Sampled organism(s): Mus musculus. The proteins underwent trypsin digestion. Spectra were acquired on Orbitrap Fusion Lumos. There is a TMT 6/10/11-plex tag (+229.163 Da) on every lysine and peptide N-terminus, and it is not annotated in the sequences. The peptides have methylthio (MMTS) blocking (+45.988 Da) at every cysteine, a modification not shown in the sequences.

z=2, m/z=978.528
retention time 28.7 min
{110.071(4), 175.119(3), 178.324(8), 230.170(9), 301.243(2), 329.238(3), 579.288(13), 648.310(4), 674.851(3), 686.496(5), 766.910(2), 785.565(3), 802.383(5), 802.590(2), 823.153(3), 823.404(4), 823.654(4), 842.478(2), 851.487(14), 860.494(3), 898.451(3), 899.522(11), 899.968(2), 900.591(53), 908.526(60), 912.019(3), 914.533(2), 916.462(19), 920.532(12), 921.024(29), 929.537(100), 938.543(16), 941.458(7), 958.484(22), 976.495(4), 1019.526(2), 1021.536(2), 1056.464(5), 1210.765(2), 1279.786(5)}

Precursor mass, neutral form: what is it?
The calculation (m/z − 1.00728) × 2 returns 1955.041 Da.

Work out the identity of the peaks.
175.119 = y1 | 579.288 = y5 | 1056.464 = y9 | 329.238 = b1 | 686.496 = b2 | 785.565 = b3 | 900.591 = b4 | 1210.765 = b7 | 648.310 = y6-H3PO4 | 958.484 = y9-H3PO4 | 1279.786 = b8-H3PO4 | 842.478 = b12-H3PO4++ | 301.243 = a1 | 929.537 = p-H3PO4++ | 230.170 = tag ion

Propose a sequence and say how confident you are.
- VKVDGPRS(+79.97)PSYGR (99%)